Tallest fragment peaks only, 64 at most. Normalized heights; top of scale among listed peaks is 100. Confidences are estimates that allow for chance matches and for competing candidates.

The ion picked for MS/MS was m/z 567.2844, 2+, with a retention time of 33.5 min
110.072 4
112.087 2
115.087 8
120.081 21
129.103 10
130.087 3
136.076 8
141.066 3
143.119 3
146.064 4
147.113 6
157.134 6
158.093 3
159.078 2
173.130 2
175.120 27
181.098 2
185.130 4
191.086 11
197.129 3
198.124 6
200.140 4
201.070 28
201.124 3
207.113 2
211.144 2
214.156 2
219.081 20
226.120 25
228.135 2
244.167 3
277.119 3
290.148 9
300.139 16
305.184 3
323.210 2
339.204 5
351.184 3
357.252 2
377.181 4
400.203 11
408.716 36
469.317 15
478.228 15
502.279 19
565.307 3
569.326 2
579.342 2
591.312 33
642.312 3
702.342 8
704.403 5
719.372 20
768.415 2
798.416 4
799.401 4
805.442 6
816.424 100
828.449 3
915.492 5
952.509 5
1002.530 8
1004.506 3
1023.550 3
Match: MSVPQLTSDR
Assignment confidence: 99%
Other possibilities: n/a
Mods: none
Chemical formula: C46H80N14O17S
Theoretical neutral mass: 1132.5547 Da
Precursor error: -0.4 ppm
Bonds covered: 9 of 9
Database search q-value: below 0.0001
Observed mass: 1132.554 Da
Stretches of unproven order: none
Fragment matches: {"112.087": "imm R-NH3", "158.093": "y1-NH3", "175.120": "y1", "191.086": "a2", "197.129": "internal VP", "198.124": "internal PQ-CO", "201.070": "b2-H2O", "219.081": "b2", "226.120": "internal PQ", "290.148": "y2", "300.139": "b3-H2O", "339.204": "internal PQL", "351.184": "y6-H2O²⁺", "377.181": "y3", "400.203": "y7-NH3²⁺", "408.716": "y7²⁺", "478.228": "y4", "591.312": "y5", "642.312": "internal PQLTSD", "702.342": "y6-NH3", "719.372": "y6", "798.416": "y7-H2O", "799.401": "y7-NH3", "816.424": "y7", "915.492": "y8", "1002.530": "y9"}

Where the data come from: Protease for the digest: trypsin. Tandem mass spectra were obtained by HCD.